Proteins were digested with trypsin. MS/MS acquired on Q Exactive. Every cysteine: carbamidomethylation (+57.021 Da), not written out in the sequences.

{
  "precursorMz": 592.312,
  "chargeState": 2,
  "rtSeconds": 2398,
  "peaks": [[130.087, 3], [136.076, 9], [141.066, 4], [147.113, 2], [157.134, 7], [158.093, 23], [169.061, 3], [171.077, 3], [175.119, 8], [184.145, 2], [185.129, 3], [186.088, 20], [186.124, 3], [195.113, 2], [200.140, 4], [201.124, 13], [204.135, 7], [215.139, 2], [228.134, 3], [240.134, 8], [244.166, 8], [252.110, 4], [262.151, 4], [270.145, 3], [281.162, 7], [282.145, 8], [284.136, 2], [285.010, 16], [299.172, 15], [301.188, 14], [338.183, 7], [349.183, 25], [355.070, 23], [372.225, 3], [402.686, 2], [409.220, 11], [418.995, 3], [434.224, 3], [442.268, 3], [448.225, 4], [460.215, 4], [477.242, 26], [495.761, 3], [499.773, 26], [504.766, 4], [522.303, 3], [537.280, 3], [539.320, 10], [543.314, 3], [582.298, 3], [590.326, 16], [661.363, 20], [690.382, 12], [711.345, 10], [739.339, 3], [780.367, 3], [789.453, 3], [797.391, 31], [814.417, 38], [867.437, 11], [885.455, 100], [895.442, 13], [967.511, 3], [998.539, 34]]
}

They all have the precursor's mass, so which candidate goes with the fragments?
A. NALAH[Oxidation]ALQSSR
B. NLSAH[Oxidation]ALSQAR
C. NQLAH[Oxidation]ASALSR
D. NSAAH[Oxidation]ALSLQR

Pick A, NALAH[Oxidation]ALQSSR. b and y ion matches: 12 for A, 2 for B, 2 for C and 1 for D.

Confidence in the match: good
Peaks accounted for: 157.134 (internal AL-CO), 158.093 (a2), 169.061 (b2-NH3), 175.119 (y1), 185.129 (internal AL), 186.088 (b2), 262.151 (y2), 281.162 (b3-H2O), 282.145 (b3-NH3), 299.172 (b3), 338.183 (internal LAH[Oxidation]), 349.183 (y3), 409.220 (b8-H2O++), 434.224 (y8-H2O++), 460.215 (y4-NH3), 477.242 (y4), 499.773 (y9++), 590.326 (y5), 661.363 (y6), 797.391 (y7-NH3), 814.417 (y7), 867.437 (y8-H2O), 885.455 (y8), 998.539 (y9)